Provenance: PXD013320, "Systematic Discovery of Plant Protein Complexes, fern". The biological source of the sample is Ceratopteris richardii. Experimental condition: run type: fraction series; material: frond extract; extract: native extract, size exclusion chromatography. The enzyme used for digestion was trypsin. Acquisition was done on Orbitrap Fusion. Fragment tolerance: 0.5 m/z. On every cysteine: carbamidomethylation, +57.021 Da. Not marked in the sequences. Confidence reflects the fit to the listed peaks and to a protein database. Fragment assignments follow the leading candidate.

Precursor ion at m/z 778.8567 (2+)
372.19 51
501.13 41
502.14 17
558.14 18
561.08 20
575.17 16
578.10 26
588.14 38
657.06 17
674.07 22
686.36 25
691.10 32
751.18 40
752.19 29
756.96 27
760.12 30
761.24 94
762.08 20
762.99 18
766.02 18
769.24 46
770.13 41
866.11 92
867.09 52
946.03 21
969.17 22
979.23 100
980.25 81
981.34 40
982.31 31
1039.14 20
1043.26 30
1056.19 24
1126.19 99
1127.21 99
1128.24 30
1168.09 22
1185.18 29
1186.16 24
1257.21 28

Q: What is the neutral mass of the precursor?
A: (m/z − 1.00728) × 2 = 1555.699 Da.

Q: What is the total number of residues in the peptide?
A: Peptide length = 13 residues.

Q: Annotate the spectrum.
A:
* 372.19 = y(3) +PQK
* 501.13 = y(4) +E
* 588.14 = y(5) +S
* 751.18 = y(6) +Y
* 866.11 = y(7) +D
* 979.23 = y(8) +I
* 1126.19 = y(9) +F
* 1257.21 = y(10) +M
* 686.36 = y(11)++ +N
* 578.10 = b(5)
* 691.10 = b(6) +I
* 969.17 = b(8) +DY
* 1056.19 = b(9) +S
* 1185.18 = b(10) +E
* 561.08 = b(5)-NH3
* 674.07 = b(6)-NH3
* 1039.14 = b(9)-NH3
* 502.14 = y(4) 13C
* 867.09 = y(7) 13C
* 1186.16 = b(10) 13C

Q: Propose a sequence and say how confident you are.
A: {"ANNMFIDYSEPQK": 0.99}